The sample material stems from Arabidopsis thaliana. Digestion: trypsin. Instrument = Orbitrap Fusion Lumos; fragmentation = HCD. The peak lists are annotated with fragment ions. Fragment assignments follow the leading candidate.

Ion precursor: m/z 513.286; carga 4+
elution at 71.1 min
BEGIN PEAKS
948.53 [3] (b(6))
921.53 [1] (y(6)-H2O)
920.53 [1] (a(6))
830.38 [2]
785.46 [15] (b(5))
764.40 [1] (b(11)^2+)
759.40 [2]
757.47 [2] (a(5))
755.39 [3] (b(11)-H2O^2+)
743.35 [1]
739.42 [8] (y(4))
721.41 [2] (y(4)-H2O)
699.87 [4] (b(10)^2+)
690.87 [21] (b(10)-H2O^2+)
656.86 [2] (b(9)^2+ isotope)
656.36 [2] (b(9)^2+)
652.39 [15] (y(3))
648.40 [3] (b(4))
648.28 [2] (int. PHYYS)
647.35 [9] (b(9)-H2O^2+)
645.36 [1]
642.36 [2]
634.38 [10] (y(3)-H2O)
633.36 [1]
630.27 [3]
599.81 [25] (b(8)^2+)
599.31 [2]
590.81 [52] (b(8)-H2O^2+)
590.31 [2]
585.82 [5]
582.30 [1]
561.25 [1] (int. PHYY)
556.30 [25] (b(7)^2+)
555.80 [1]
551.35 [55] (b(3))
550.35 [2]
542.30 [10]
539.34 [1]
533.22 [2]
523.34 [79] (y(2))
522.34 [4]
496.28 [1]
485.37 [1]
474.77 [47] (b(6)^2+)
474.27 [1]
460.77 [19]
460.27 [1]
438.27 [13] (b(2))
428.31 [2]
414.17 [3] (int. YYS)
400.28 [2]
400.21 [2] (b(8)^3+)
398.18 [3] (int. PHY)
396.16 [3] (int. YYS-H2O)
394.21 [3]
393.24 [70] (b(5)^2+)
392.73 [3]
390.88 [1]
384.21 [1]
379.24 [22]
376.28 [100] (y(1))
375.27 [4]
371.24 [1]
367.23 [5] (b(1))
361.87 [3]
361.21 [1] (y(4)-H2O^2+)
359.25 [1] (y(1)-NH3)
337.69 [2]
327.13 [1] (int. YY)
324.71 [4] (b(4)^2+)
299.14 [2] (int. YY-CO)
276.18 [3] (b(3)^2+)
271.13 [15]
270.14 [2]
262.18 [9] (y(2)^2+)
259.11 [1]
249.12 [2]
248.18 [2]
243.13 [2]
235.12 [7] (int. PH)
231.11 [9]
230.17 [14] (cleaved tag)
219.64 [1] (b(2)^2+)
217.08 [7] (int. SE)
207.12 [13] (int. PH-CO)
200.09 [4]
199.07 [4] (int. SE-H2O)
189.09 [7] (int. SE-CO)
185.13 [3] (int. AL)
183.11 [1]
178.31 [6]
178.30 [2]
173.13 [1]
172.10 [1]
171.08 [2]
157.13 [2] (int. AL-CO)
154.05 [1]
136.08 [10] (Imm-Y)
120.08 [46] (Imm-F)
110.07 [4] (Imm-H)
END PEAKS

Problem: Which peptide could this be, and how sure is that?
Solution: [TMT6plex]-HALPHYYSLSEFK[TMT6plex]
Estimated probability: 0.99

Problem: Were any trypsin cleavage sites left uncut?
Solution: No, none.